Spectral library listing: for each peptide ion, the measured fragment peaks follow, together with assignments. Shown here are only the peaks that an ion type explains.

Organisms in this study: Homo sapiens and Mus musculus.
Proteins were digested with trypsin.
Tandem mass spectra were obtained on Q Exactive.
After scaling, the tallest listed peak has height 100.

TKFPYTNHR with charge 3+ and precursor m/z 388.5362
84.0813  55 "Imm-K-NH3"
110.0716  26 "Imm-H"
112.0871  6 "Imm-R-NH3"
120.0810  100 "Imm-F"
136.0757  33 "Imm-Y"
158.0921  7 "y(1)-NH3"
175.1189  43 "y(1)"
230.1501  12 "b(2)"
312.1794  5 "y(2)"
377.2195  7 "b(3)"
385.1879  9 "y(6)-H2O++"
394.1960  51 "y(6)++"
426.2199  14 "y(3)"
467.7308  9 "y(7)++"
527.2682  32 "y(4)"
672.3209  6 "y(5)-H2O"
690.3320  28 "y(5)"
787.3846  14 "y(6)"
Posterior probability: 99%

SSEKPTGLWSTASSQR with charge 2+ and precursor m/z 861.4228
157.0606  5 "b(2)-H2O"
175.0712  4 "b(2)"
175.1190  9 "y(1)"
240.1339  30 "int. EK-H2O"
258.1447  8 "int. EK"
286.1030  13 "b(3)-H2O"
304.1145  5 "b(3)"
432.2076  7 "b(4)"
477.2396  4 "y(4)"
548.2806  4 "y(5)"
630.3041  4 "b(6)"
645.8232  8 "y(12)++"
649.3222  4 "y(6)"
700.8593  3 "y(13)-H2O++"
709.8721  16 "y(13)++"
736.3591  12 "y(7)"
774.3891  4 "y(14)++"
800.4205  4 "b(8)"
852.4222  10 "p-H2O++"
852.9213  17 "p-NH3++"
922.4409  15 "y(8)"
1035.5271  3 "y(9)"
1073.5303  4 "b(10)"
1092.5339  10 "y(10)"
1193.5922  8 "y(11)"
1272.6145  3 "y(12)-H2O"
1290.6427  100 "y(12)"
Posterior probability: 99%

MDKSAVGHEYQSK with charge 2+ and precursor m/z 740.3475
104.0532  12 "Imm-M"
110.0717  5 "Imm-H"
129.1023  100 "y(1)-H2O"
130.0863  6 "y(1)-NH3"
136.0762  6 "Imm-Y"
147.1129  15 "y(1)"
216.1343  9 "y(2)-H2O"
234.1445  29 "y(2)"
244.1292  20 "int. DK"
247.0755  7 "b(2)"
324.1310  5 "int. GHE"
344.1924  6 "y(3)-H2O"
345.1770  5 "y(3)-NH3"
357.1571  5 "b(3)-H2O"
362.2035  8 "y(3)"
375.1699  10 "b(3)"
386.2402  5 "int. KSAV"
444.1917  8 "b(4)-H2O"
462.2002  13 "b(4)"
515.2267  6 "b(5)-H2O"
525.2661  17 "y(4)"
533.2397  13 "b(5)"
553.2667  5 "y(10)++"
608.3109  6 "y(11)-H2O++"
608.8055  6 "y(11)-NH3++"
617.3163  23 "y(11)++"
617.8132  33 "y(11)++ isotope"
632.3069  15 "b(6)"
654.3087  14 "y(5)"
674.8225  9 "y(12)++"
731.3468  8 "p-H2O++"
791.3616  11 "y(6)"
848.3898  44 "y(7)"
947.4575  21 "y(8)"
955.4297  7 "b(9)"
1018.4951  20 "y(9)"
1105.5243  31 "y(10)"
1118.4862  6 "b(10)"
Posterior probability: 99%